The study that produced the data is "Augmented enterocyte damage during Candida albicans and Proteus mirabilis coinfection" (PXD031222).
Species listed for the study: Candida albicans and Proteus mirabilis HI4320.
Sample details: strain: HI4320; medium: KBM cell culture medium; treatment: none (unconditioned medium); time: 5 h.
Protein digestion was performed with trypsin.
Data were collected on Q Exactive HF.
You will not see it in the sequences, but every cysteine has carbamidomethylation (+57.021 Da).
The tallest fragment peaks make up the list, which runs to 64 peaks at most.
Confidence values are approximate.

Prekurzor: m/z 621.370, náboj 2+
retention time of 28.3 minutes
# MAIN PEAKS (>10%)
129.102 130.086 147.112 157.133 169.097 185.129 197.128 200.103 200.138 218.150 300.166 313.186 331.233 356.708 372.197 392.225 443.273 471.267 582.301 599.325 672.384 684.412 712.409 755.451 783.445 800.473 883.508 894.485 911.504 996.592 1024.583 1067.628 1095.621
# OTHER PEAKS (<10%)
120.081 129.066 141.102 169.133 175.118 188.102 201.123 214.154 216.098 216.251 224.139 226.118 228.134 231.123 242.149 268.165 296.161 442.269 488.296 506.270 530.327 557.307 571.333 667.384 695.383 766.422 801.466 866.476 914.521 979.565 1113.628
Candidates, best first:
1. RTNVQLAQLAK: high, 99%
Mods: none
Calculated mass: 1240.7252 Da
Organism: Proteus mirabilis
Neutral mass: 1240.725 Da
Residues whose order the peaks leave open: R1-N3
Labelled peaks:
147.112 → y1
218.150 → y2
331.233 → y3
530.327 → y5
372.197 → b3
471.267 → b4
599.325 → b5
300.166 → b5²⁺
712.409 → b6
356.708 → b6²⁺
783.445 → b7
392.225 → b7²⁺
911.504 → b8
1024.583 → b9
1095.621 → b10
129.102 → y1-H2O
130.086 → y1-NH3
200.138 → y2-H2O
201.123 → y2-NH3
442.269 → y4-NH3
582.301 → b5-NH3
695.383 → b6-NH3
766.422 → b7-NH3
894.485 → b8-NH3
443.273 → a4
571.333 → a5
684.412 → a6
755.451 → a7
883.508 → a8
996.592 → a9
1067.628 → a10
157.133 → internal LA-CO
185.129 → internal LA
188.102 → internal TN-CO
200.103 → internal AQ
214.154 → internal QL-CO
216.098 → internal TN
228.134 → internal VQ
242.149 → internal QL
313.186 → internal QLA